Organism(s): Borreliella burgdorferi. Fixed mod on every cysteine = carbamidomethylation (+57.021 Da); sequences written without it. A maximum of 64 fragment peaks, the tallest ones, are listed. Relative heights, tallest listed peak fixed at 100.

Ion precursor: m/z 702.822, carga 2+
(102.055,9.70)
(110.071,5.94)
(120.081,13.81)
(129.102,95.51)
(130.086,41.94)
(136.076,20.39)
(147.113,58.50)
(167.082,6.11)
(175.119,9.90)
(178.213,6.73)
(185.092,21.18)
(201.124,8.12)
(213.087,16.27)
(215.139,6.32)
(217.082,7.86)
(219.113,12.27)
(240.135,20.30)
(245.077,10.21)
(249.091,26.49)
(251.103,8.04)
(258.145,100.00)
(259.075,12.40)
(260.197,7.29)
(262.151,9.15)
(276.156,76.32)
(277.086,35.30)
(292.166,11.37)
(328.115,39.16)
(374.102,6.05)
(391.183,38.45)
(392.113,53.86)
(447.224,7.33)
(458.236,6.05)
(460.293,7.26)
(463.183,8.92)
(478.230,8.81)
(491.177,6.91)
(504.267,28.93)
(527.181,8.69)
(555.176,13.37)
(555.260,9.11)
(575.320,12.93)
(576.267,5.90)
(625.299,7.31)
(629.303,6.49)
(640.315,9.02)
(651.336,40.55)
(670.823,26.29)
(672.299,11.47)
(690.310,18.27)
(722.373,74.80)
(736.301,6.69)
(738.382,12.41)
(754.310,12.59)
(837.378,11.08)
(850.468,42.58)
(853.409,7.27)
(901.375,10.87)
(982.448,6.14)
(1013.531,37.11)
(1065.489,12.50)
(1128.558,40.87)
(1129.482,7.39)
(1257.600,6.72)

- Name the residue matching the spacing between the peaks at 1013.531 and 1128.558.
  The difference is 115.027, which corresponds to aspartate (D), residue mass 115.027.

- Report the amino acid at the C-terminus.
  Lysine [K].

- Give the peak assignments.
  147.113 y1, 276.156 y2, 391.183 y3, 504.267 y4, 651.336 y5, 722.373 y6, 850.468 y7, 1013.531 y8, 1128.558 y9, 1257.600 y10, 629.303 y10++, 277.086 b2, 392.113 b3, 555.176 b4, 754.310 b6, 901.375 b7, 1129.482 b9, 129.102 y1-H2O, 130.086 y1-NH3, 258.145 y2-H2O, 213.087 b2-CH4SO, 259.075 b2-H2O, 328.115 b3-CH4SO, 374.102 b3-H2O, 491.177 b4-CH4SO, 690.310 b6-CH4SO, 736.301 b6-H2O, 837.378 b7-CH4SO, 1065.489 b9-CH4SO, 249.091 a2, 527.181 a4, 670.823 prec-CH4SO++, 217.082 ED-CO internal, 219.113 AF internal, 245.077 ED internal, 292.166 YK internal, 447.224 AFLD internal, 460.293 KAFL internal, 478.230 DYKA internal, 102.055 immonium E, 120.081 immonium F, 136.076 immonium Y

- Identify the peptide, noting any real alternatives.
  M[Oxidation]EDYKAFLDEK
ID confidence: high, 99%
Next best: none close

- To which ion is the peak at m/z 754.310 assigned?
  Identity of m/z 754.310: b6 - the first 6 residues (MEDYKA), charge 1+.

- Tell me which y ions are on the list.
  y1, y2, y3, y4, y5, y6, y7, y8, y9 and y10.

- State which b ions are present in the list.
  b2, b3, b4, b6, b7 and b9.